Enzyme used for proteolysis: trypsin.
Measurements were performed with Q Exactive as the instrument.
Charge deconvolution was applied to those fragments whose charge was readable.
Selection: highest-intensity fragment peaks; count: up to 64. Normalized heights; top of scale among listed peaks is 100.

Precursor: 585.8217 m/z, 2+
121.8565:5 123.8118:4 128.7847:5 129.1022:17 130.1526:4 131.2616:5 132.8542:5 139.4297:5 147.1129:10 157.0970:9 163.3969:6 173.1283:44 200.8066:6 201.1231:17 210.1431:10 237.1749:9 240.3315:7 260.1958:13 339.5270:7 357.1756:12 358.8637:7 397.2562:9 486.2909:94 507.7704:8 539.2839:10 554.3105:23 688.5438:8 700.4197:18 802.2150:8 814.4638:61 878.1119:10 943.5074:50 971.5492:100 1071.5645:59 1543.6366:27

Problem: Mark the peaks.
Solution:
- 486.2909: y4
- 814.4638: y7
- 1071.5645: y10
- 943.5074: y8
- 700.4197: y6
- 129.1022: a2
- 260.1958: y2
- 357.1756: b4
- 147.1129: y1
- 157.0970: b2
- 507.7704: y9++

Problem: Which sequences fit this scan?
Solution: VGAENITPELK - 0.99

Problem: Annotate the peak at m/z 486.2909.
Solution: The peak at m/z 486.2909 is assigned to y4, which represents the last 4 residues (PELK), charge 1+.